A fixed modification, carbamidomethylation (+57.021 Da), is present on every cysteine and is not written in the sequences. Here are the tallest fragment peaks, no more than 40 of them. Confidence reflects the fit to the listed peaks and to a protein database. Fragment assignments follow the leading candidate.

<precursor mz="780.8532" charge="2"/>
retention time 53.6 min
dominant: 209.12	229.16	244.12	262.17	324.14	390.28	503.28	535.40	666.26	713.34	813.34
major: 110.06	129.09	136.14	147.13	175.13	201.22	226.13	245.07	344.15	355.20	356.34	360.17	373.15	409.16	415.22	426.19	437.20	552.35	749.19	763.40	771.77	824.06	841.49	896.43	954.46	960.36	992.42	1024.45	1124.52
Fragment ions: Imm-Y at 136.14 | y1 at 175.13 | a2 at 201.22 | b2 at 229.16 | y2 at 262.17 | b3 at 344.15 | y3 at 390.28 | y4 at 503.28 | y5 at 666.26 | p-H2O++ at 771.77 | y6 at 813.34 | y7 at 960.36
Plausible peptides:
1. IDDEQM(+15.99)FYLQSR (very strong, 99%)
Modified residues: oxidation on M6; Elemental formula: C67H101N17O24S; Bonds covered: 9 of 11; Precursor neutral mass: 1559.692 Da

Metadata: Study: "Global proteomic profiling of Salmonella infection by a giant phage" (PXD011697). Organism: Salmonella phage SPN3US. Recorded for this sample: material: cells; medium: M9CA medium with glucose. Proteins were proteolysed with trypsin. The experiment used Orbitrap Fusion Lumos as its mass spectrometer. Fragment m/z values are accurate only to about 0.5.